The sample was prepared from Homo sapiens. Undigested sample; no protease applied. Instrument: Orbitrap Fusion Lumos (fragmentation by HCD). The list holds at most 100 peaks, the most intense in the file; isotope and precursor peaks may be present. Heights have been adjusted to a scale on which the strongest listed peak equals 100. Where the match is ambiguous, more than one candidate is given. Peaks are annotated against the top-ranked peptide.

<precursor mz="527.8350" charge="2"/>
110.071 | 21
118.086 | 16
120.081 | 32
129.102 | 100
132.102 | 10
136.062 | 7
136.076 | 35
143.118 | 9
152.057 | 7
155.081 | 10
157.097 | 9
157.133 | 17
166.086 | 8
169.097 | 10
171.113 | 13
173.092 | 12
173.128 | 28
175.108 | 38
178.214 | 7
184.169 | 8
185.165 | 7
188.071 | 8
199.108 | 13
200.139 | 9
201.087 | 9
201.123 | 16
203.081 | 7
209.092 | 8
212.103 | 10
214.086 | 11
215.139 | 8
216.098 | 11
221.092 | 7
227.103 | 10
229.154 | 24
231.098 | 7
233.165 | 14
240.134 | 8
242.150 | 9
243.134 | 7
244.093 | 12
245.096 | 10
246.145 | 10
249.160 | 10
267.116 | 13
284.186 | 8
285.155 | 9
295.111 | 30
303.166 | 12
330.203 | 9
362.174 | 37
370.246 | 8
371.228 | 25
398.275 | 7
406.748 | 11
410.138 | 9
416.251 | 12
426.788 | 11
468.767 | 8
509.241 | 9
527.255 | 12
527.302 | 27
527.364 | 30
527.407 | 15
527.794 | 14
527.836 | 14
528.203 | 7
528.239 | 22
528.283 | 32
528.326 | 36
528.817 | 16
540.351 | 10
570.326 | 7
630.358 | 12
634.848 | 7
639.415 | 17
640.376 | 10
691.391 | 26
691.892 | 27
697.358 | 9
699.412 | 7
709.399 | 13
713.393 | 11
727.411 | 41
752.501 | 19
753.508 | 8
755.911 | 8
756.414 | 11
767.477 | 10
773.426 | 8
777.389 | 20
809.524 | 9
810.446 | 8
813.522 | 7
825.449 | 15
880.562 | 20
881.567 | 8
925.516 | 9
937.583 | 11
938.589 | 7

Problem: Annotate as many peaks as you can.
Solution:
y1 +V: 118.086
y2 +G: 175.108
y3 +A: 246.145
y4 +G: 303.166
y5 +I: 416.251
y9: 813.522
b2 +[Acetyl]-AK: 242.150
b3 +K: 370.246
b5 +VA: 540.351
b6 +V: 639.415
b7 +I: 752.501
b8 +G: 809.524
b9 +A: 880.562
b10 +G: 937.583
y2-18: 157.097
y4-18: 285.155
precursor(2+): 527.836
b7+i: 753.508
b9+i: 881.567
b10+i: 938.589

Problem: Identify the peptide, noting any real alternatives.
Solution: [Acetyl]-AKKVAVIGAGV [probable]
Probable second peptide in the scan: RLIQESPTL [z=2] - y1 132.102, y3 330.203, b5 640.376, b6 727.411, b8 925.516